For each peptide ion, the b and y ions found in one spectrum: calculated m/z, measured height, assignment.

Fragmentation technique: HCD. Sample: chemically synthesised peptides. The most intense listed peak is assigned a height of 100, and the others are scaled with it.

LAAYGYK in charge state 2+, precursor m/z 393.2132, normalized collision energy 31
147.113 (28.4) y1
185.128 (46.0) b2
256.166 (3.7) b3
310.176 (17.9) y2
336.671 (2.1) y6++
367.198 (36.4) y3
530.261 (33.9) y4
601.298 (91.1) y5
672.335 (100.0) y6

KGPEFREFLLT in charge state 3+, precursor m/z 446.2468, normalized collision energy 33
120.066 (100.0) y1
186.124 (4.1) b2
233.150 (7.6) y2
358.198 (1.0) b6++
412.219 (2.2) b4
422.719 (10.8) b7++
496.253 (62.1) b8++
552.795 (80.2) b9++
559.287 (0.7) b5
609.338 (11.7) b10++
715.389 (1.1) b6
844.431 (1.4) b7
991.500 (8.1) b8
1104.584 (10.2) b9

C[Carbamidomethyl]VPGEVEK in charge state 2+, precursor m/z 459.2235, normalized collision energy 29
147.113 (3.2) y1
260.106 (15.2) b2
276.155 (2.9) y2
329.674 (15.2) y6++
375.224 (5.2) y3
504.266 (1.6) y4
561.288 (5.7) y5
658.341 (100.0) y6
757.409 (1.0) y7

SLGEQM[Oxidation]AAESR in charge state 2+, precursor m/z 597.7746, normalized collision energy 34
175.119 (15.8) y1
201.123 (69.9) b2
258.145 (35.9) b3
262.151 (75.8) y2
267.138 (1.5) y5++
340.655 (4.0) y6++
387.187 (8.8) b4
391.194 (43.4) y3
404.685 (18.0) y7++
462.231 (59.9) y4
469.206 (3.9) y8++
497.717 (6.2) y9++
533.268 (100.0) y5
554.259 (7.7) y10++
662.281 (3.1) b6
680.303 (61.3) y6
808.362 (48.2) y7
937.404 (11.3) y8
994.426 (81.4) y9

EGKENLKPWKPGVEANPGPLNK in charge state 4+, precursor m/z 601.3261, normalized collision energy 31
147.113 (16.1) y1
187.071 (3.8) b2
261.156 (13.6) y2
313.187 (60.9) y6++
370.208 (2.9) y7++
444.209 (2.2) b4
471.293 (24.5) y4
528.314 (22.5) y5
531.619 (2.7) b14+++
535.291 (7.3) y15+++
555.298 (4.9) b15+++
577.990 (4.3) y16+++
593.313 (19.2) b16+++
596.820 (46.7) y12++
625.367 (100.0) y6
644.671 (4.2) b18+++
660.867 (4.5) y13++
671.336 (15.1) b6
732.404 (3.5) b13++
739.410 (12.2) y7
739.411 (12.2) y20+++
796.925 (5.5) b14++
799.431 (8.7) b7
802.433 (25.3) y15++
810.447 (7.3) y8
832.444 (8.5) b15++
889.465 (10.9) b16++
939.489 (3.3) y9
1192.632 (12.8) y12

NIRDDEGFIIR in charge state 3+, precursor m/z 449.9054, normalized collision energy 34
175.119 (42.4) y1
201.147 (4.6) y3++
228.134 (1.4) b2
274.681 (1.7) y4++
288.203 (62.4) y2
401.287 (100.0) y3
499.262 (3.2) b4
548.355 (27.2) y4
560.791 (24.8) y9++
605.377 (41.4) y5
614.289 (33.0) b5
617.333 (11.5) y10++
734.420 (6.3) y6
743.332 (10.2) b6
800.353 (33.3) b7
849.446 (1.1) y7
947.422 (8.0) b8
964.473 (3.9) y8

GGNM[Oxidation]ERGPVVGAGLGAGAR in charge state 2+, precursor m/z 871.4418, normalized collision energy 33
175.119 (35.5) y1
229.093 (10.5) b3
303.178 (5.8) y3
374.215 (4.8) y4
431.236 (9.3) y5
544.320 (5.8) y6
601.342 (12.8) y7
619.360 (62.0) y14++
661.272 (10.3) b6
672.379 (10.0) y8
683.881 (27.1) y15++
729.400 (58.5) y9
828.469 (32.6) y10
927.537 (5.4) y11
1013.483 (5.9) b10
1024.590 (38.4) y12
1081.611 (100.0) y13
1141.542 (7.3) b12
1198.563 (5.4) b13
1496.727 (4.0) b17

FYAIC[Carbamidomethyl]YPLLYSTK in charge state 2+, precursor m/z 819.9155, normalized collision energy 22
147.113 (1.4) y1
248.160 (2.1) y2
311.139 (34.5) b2
335.193 (12.2) y3
382.176 (70.2) b3
495.260 (23.3) b4
498.256 (8.9) y4
572.789 (10.5) y9++
611.340 (4.2) y5
629.331 (12.2) y10++
655.291 (12.1) b5
664.850 (17.7) y11++
724.424 (0.9) y6
746.381 (8.1) y12++
818.354 (13.5) b6
821.477 (43.8) y7
915.407 (0.7) b7
984.540 (39.7) y8
1028.491 (2.3) b8
1141.575 (5.0) b9
1144.571 (100.0) y9
1257.655 (32.7) y10
1304.638 (6.3) b10
1328.692 (38.5) y11
1391.670 (0.6) b11

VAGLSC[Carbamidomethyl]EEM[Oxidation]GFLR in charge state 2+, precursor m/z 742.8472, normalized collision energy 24
171.113 (18.0) b2
175.119 (14.4) y1
228.134 (44.1) b3
288.203 (12.3) y2
341.218 (21.3) b4
428.250 (6.8) b5
435.271 (3.6) y3
492.293 (14.3) y4
529.226 (7.3) y8++
572.742 (25.9) y9++
588.281 (3.2) b6
629.284 (11.5) y10++
639.328 (11.7) y5
657.794 (42.4) y11++
693.313 (32.2) y12++
717.324 (3.6) b7
768.371 (19.2) y6
846.366 (2.6) b8
897.413 (23.2) y7
1050.423 (1.4) b10
1057.444 (39.7) y8
1144.476 (100.0) y9
1197.491 (2.5) b11
1257.560 (3.9) y10
1310.576 (2.8) b12
1314.582 (18.5) y11
1385.619 (2.2) y12

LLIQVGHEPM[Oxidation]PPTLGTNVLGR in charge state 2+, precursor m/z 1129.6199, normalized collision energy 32
175.119 (9.3) y1
227.175 (25.9) b2
232.140 (11.5) y2
340.259 (9.1) b3
345.224 (7.5) y3
444.293 (2.7) y4
468.318 (18.2) b4
558.336 (5.2) y5
562.825 (10.8) y11++
567.386 (12.1) b5
624.408 (8.4) b6
684.869 (7.2) y13++
716.405 (17.5) y7
761.467 (35.3) b7
817.920 (8.9) y15++
829.489 (9.0) y8
846.430 (12.2) y16++
890.509 (93.5) b8
895.965 (10.9) y17++
930.537 (2.4) y9
957.511 (3.0) b18++
959.994 (5.9) y18++
987.562 (5.6) b9
1016.536 (13.0) y19++
1027.589 (8.1) y10
1124.642 (67.6) y11
1134.598 (18.2) b10
1368.730 (100.0) y13
1497.773 (17.4) y14
1542.835 (2.6) b14
1634.832 (7.4) y15
1691.853 (16.5) y16
1790.922 (4.2) y17

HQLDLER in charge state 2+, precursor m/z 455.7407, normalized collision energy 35
175.119 (56.6) y1
266.125 (39.2) b2
304.162 (10.9) y2
304.164 (10.9) b5++
379.209 (1.8) b3
417.246 (62.7) y3
494.236 (11.0) b4
532.273 (26.0) y4
607.320 (4.1) b5
645.357 (95.7) y5
736.362 (1.7) b6
773.415 (100.0) y6

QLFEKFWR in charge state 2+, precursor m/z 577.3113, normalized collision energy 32
175.119 (20.4) y1
242.150 (16.8) b2
318.684 (5.9) y4++
361.198 (24.0) y2
383.206 (4.3) y5++
389.218 (6.4) b3
456.740 (30.9) y6++
490.255 (0.6) b7++
508.267 (57.1) y3
513.282 (12.9) y7++
518.261 (2.9) b4
636.362 (57.4) y4
646.356 (0.9) b5
765.404 (48.6) y5
793.424 (0.7) b6
912.473 (100.0) y6
979.504 (0.6) b7
1025.557 (7.6) y7

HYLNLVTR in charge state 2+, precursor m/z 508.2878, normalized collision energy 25
175.119 (8.3) y1
276.167 (3.2) y2
301.130 (94.6) b2
370.708 (0.5) b6++
375.235 (5.1) y3
414.214 (7.7) b3
421.232 (0.7) b7++
439.758 (1.7) y7++
488.319 (5.8) y4
528.257 (3.4) b4
602.362 (23.4) y5
641.341 (3.7) b5
715.446 (100.0) y6
740.409 (3.5) b6
841.457 (1.5) b7
878.509 (68.7) y7

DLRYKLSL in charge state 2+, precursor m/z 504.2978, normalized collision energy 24
132.102 (3.5) y1
219.134 (33.8) y2
229.118 (1.7) b2
332.218 (4.6) y3
385.219 (2.8) b3
390.242 (2.1) y6++
395.235 (12.7) b6++
438.751 (32.8) b7++
446.784 (100.0) y7++
460.313 (1.0) y4
548.283 (1.6) b4
623.376 (3.1) y5
676.378 (17.5) b5
779.477 (2.6) y6
789.462 (29.2) b6
876.494 (2.2) b7